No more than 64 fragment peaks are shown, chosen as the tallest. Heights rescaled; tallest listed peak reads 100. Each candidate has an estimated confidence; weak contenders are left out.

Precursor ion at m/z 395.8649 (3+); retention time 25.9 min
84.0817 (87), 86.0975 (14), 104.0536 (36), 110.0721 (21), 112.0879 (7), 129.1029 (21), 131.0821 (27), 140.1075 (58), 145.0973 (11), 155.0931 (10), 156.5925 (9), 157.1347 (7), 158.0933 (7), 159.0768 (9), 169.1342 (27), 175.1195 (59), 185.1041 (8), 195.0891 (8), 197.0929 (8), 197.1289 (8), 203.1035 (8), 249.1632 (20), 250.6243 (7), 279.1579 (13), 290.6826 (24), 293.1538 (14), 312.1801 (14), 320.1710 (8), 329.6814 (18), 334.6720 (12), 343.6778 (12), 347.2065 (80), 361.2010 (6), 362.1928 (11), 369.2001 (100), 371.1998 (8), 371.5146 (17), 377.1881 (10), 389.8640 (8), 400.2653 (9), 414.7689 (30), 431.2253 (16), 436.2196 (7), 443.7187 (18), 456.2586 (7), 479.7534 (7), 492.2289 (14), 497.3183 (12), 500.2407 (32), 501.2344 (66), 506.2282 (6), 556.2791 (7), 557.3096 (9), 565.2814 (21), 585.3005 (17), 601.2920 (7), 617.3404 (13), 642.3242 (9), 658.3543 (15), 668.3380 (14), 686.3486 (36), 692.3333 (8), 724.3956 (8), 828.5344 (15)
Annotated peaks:
175.1195  y(1)
312.1801  y(2)
156.5925  y(2)^2
369.2001  y(3)
185.1041  y(3)^2
500.2407  y(4)
250.6243  y(4)^2
601.2920  y(5)
443.7187  y(7)^2
501.2344  y(8)^2
456.2586  b(3)
585.3005  b(4)
293.1538  b(4)^2
686.3486  b(5)
343.6778  b(5)^2
158.0933  y(1)-NH3
492.2289  y(8)-H2O^2
668.3380  b(5)-H2O
334.6720  b(5)-H2O^2
157.1347  a(1)
557.3096  a(4)
658.3543  a(5)
389.8640  precursor-H2O^3
195.0891  int. GH
104.0536  Imm-M
110.0721  Imm-H
112.0879  Imm-R-NH3
Best candidate: K[Propionyl]DRETMGHR (about even); or [Propionyl]-KDRETMGHR (less likely)
Localization is not certain.
Observed mass: 1184.573 Da

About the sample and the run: In terms of species, the sample is from Homo sapiens. The sample: strain: U2OS; material: cells (histone gel bands from total extract). Digestion: trypsin. The mass spectrometer used was Q Exactive HF, with HCD as the fragmentation method.